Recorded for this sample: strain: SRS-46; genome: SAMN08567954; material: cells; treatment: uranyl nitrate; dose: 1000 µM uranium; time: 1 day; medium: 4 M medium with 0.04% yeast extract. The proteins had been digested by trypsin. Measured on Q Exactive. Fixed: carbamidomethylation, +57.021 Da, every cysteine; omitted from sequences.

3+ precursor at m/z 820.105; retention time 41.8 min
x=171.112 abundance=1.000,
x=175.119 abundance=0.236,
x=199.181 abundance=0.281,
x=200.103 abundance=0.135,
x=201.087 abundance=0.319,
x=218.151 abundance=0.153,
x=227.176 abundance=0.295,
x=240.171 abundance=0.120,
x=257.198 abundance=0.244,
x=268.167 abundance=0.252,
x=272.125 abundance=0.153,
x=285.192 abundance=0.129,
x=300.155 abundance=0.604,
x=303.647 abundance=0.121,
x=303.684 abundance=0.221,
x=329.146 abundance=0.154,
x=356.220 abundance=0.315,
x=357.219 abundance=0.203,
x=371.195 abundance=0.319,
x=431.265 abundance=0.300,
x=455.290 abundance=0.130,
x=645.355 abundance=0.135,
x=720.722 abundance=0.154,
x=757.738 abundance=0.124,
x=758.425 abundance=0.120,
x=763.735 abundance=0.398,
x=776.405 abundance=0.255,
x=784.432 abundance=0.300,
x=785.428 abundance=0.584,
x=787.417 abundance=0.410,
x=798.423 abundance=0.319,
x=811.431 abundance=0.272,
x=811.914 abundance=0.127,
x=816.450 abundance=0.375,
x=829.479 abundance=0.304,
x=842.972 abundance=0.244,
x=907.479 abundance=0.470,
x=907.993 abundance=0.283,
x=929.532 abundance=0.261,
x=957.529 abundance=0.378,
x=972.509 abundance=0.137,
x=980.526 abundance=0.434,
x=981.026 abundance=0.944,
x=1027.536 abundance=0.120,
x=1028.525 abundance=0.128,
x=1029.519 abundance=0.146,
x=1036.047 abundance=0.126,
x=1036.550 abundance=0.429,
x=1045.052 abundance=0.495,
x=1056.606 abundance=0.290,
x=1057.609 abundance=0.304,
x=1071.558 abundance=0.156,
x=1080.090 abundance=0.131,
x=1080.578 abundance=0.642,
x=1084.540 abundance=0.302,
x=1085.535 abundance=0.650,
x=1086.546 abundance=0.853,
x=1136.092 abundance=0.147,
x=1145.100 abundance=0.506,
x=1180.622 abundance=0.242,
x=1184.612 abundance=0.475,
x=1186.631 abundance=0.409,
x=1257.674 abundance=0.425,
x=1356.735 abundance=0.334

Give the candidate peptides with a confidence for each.
VAEAQFEEQNKKVQALVDNVAK
Confidence in the match: very high, 99%

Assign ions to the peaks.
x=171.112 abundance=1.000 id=b2+,
x=175.119 abundance=0.236 id=unassigned,
x=199.181 abundance=0.281 id=unassigned,
x=200.103 abundance=0.135 id=unassigned,
x=201.087 abundance=0.319 id=unassigned,
x=218.151 abundance=0.153 id=y2+,
x=227.176 abundance=0.295 id=unassigned,
x=240.171 abundance=0.120 id=unassigned,
x=257.198 abundance=0.244 id=unassigned,
x=268.167 abundance=0.252 id=unassigned,
x=272.125 abundance=0.153 id=int AEA,
x=285.192 abundance=0.129 id=unassigned,
x=300.155 abundance=0.604 id=b3+,
x=303.647 abundance=0.121 id=unassigned,
x=303.684 abundance=0.221 id=unassigned,
x=329.146 abundance=0.154 id=int EAQ,
x=356.220 abundance=0.315 id=unassigned,
x=357.219 abundance=0.203 id=unassigned,
x=371.195 abundance=0.319 id=b4+,
x=431.265 abundance=0.300 id=y4+,
x=455.290 abundance=0.130 id=unassigned,
x=645.355 abundance=0.135 id=y6+,
x=720.722 abundance=0.154 id=unassigned,
x=757.738 abundance=0.124 id=unassigned,
x=758.425 abundance=0.120 id=unassigned,
x=763.735 abundance=0.398 id=unassigned,
x=776.405 abundance=0.255 id=unassigned,
x=784.432 abundance=0.300 id=unassigned,
x=785.428 abundance=0.584 id=unassigned,
x=787.417 abundance=0.410 id=unassigned,
x=798.423 abundance=0.319 id=unassigned,
x=811.431 abundance=0.272 id=unassigned,
x=811.914 abundance=0.127 id=unassigned,
x=816.450 abundance=0.375 id=unassigned,
x=829.479 abundance=0.304 id=y8+,
x=842.972 abundance=0.244 id=unassigned,
x=907.479 abundance=0.470 id=b16++,
x=907.993 abundance=0.283 id=unassigned,
x=929.532 abundance=0.261 id=unassigned,
x=957.529 abundance=0.378 id=y9+,
x=972.509 abundance=0.137 id=unassigned,
x=980.526 abundance=0.434 id=y17++,
x=981.026 abundance=0.944 id=y17++ 13C,
x=1027.536 abundance=0.120 id=unassigned,
x=1028.525 abundance=0.128 id=unassigned,
x=1029.519 abundance=0.146 id=unassigned,
x=1036.047 abundance=0.126 id=y18-NH3++,
x=1036.550 abundance=0.429 id=unassigned,
x=1045.052 abundance=0.495 id=unassigned,
x=1056.606 abundance=0.290 id=y10+,
x=1057.609 abundance=0.304 id=y10+ 13C,
x=1071.558 abundance=0.156 id=b19++,
x=1080.090 abundance=0.131 id=y19++,
x=1080.578 abundance=0.642 id=unassigned,
x=1084.540 abundance=0.302 id=unassigned,
x=1085.535 abundance=0.650 id=unassigned,
x=1086.546 abundance=0.853 id=unassigned,
x=1136.092 abundance=0.147 id=y20-NH3++,
x=1145.100 abundance=0.506 id=unassigned,
x=1180.622 abundance=0.242 id=unassigned,
x=1184.612 abundance=0.475 id=unassigned,
x=1186.631 abundance=0.409 id=unassigned,
x=1257.674 abundance=0.425 id=unassigned,
x=1356.735 abundance=0.334 id=unassigned

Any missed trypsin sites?
n = 2; after K11 and K12.

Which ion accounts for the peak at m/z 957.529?
m/z 957.529 corresponds to y9+, i.e. the last 9 residues (QALVDNVAK), charge 1+.